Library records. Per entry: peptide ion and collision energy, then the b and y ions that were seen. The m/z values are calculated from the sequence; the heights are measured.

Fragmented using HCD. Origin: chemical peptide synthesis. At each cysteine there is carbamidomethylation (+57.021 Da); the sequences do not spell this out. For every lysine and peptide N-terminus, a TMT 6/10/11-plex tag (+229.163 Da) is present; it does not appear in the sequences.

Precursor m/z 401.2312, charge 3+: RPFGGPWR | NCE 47
<pre>
175.119; 1000 y1
193.639; 140 b1++
229.629; 170 y3++
242.166; 30 b2++
258.140; 20 y4++
315.700; 60 b3++
344.211; 170 b4++
361.198; 350 y2
372.721; 550 b5++
386.271; 70 b1
421.248; 40 b6++
458.251; 120 y3
515.273; 110 y4
572.294; 230 y5
687.414; 30 b4
719.362; 90 y6
744.435; 30 b5
816.415; 80 y7
</pre>

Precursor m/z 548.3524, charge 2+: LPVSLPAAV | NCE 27
<pre>
118.086; 30 y1
189.123; 140 y2
260.160; 10 y3
343.254; 60 b1
357.213; 480 y4
470.297; 10 y5
539.375; 50 b3
626.407; 190 b4
739.492; 1000 b5
907.581; 140 b7
978.619; 40 b8
</pre>

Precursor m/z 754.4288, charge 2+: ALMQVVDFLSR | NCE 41
<pre>
175.119; 390 y1
262.151; 100 y2
301.207; 590 b1
375.235; 60 y3
414.291; 440 b2
522.303; 1000 y4
545.332; 340 b3
637.330; 70 y5
673.390; 570 b4
736.399; 60 y6
772.459; 270 b5
835.467; 70 y7
871.527; 60 b6
963.526; 60 y8
986.554; 320 b7
1094.566; 100 y9
1133.623; 40 b8
1207.650; 80 y10
</pre>

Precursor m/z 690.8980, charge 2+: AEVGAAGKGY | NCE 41
<pre>
301.207; 480 b1
430.250; 1000 b2
529.318; 320 b3
571.850; 70 b8++
586.340; 530 b4
596.361; 150 y3
653.382; 320 y4
657.377; 530 b5
724.419; 340 y5
728.414; 310 b6
785.435; 160 b7
795.456; 170 y6
852.478; 560 y7
951.546; 220 y8
1080.589; 160 y9
</pre>

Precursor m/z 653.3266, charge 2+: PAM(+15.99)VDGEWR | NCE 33
<pre>
175.119; 240 y1
361.198; 1000 y2
398.260; 110 b2
545.295; 50 b3
547.262; 800 y4
662.289; 30 y5
759.391; 220 b5
761.358; 40 y6
816.412; 30 b6
945.455; 210 b7
979.430; 10 y8
1131.534; 20 b8
</pre>

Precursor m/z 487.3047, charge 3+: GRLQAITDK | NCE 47
<pre>
222.150; 320 b2++
246.155; 30 y2++
278.692; 60 b3++
287.192; 100 b1
342.721; 270 b4++
376.276; 1000 y1
378.240; 170 b5++
434.782; 70 b6++
443.293; 90 b2
485.306; 60 b7++
491.303; 340 y2
542.819; 200 b8++
556.377; 470 b3
592.350; 540 y3
684.435; 90 b4
705.434; 110 y4
755.473; 120 b5
776.472; 90 y5
1084.631; 50 b8
</pre>

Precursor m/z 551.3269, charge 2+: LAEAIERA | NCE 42
<pre>
246.156; 310 y2
343.254; 440 b1
375.199; 50 y3
414.291; 210 b2
488.283; 190 y4
506.803; 50 b7++
543.334; 700 b3
559.320; 260 y5
614.371; 1000 b4
688.362; 170 y6
727.455; 270 b5
759.400; 250 y7
856.498; 120 b6
</pre>